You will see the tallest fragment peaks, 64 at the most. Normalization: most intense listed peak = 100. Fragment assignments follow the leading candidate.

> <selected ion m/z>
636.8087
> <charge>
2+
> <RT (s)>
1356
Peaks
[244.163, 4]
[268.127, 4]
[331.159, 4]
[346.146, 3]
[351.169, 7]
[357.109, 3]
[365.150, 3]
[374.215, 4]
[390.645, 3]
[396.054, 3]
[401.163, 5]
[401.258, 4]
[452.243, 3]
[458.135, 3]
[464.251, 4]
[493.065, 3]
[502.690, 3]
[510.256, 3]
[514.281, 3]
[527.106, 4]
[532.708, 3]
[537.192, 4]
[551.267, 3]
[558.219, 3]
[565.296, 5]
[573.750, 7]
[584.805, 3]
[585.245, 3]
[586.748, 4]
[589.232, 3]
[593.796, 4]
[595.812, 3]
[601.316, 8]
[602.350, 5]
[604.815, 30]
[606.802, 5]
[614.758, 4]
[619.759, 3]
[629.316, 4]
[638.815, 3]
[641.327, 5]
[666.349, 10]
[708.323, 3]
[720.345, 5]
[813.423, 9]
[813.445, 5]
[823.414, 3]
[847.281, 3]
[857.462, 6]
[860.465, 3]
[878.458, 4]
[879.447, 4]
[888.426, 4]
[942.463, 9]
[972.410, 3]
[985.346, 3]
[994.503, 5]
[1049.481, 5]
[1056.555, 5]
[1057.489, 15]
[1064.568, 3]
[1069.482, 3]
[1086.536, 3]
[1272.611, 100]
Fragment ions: y3 +M(ox)GK 351.169, y4 +L 464.251, y5 +T 565.296, y6 +T 666.349, y7 +F 813.423, y8 +E 942.463, y9 +D 1057.489, b3 +SKD 331.159, b6 +EFT 708.323, b9 +TLM(ox) 1069.482, y6-64 602.350, y8-64 878.458, b6-17^2 346.146, prec-64^2 604.815, prec 1272.611
Shortlist:
- SKDEFTTLM(ox)GK | 99%
PTMs: oxidation on M9
Formula: C54H89N13O20S
Calculated mass: 1271.6068 Da
Error: -3.1 ppm
Bonds covered: 8 of 10
Measured neutral mass: 1271.603 Da

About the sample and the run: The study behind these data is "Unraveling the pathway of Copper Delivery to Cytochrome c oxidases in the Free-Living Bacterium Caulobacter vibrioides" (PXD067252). The material is from Caulobacter vibrioides NA1000. The sample: strain: NA1000; material: whole cells. Digestion protease: trypsin. Spectra from timsTOF Pro.